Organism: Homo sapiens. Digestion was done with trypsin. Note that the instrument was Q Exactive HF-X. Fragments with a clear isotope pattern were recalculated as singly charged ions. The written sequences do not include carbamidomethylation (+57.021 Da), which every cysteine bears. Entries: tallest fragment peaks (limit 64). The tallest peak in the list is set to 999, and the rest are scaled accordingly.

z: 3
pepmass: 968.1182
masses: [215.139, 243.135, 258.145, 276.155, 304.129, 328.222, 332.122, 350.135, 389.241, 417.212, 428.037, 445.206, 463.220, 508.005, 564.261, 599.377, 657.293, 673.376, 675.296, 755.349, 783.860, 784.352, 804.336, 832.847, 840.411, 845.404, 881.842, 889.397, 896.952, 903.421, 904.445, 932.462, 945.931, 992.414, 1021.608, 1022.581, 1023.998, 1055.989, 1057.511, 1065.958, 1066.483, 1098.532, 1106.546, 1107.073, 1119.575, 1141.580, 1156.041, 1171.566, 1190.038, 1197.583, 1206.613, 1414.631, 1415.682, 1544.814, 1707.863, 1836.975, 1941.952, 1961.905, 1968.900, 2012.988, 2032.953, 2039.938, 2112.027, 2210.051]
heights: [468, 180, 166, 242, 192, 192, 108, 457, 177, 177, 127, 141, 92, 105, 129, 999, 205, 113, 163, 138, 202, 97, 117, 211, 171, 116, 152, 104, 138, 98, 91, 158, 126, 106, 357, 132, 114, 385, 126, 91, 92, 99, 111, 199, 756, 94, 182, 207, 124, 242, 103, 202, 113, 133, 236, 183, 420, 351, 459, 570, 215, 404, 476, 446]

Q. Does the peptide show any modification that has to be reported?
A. Yes: phosphorylation on T19.

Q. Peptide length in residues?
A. 24 residues long.

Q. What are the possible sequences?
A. EGYLETVAAYYEEQHPELT[Phospho]PLLEK
Confidence: firm, 99%

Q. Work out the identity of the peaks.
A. [(276.155, "y2"), (389.241, "y3"), (599.377, "y5"), (1119.575, "y9"), (903.421, "y14++"), (1968.900, "y15"), (2039.938, "y16"), (1055.989, "y17++"), (2210.051, "y18"), (1156.041, "y19++"), (350.135, "b3"), (463.220, "b4"), (258.145, "y2-H2O"), (1707.863, "y14-H3PO4"), (1941.952, "y16-H3PO4"), (2012.988, "y17-H3PO4"), (1107.073, "y19-H3PO4++"), (332.122, "b3-H2O"), (445.206, "b4-H2O"), (675.296, "b6-H2O"), (845.404, "b8-H2O"), (215.139, "int. LE-CO"), (243.135, "int. LE")]

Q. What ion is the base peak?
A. The signal at m/z 599.377 is annotated y5: the last 5 residues (PLLEK), charge 1+.

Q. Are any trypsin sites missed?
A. Missed sites: 0.

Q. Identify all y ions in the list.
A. y2, y3, y5, y9, y14, y15, y16, y17, y18 and y19.

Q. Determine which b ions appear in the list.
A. b3 and b4.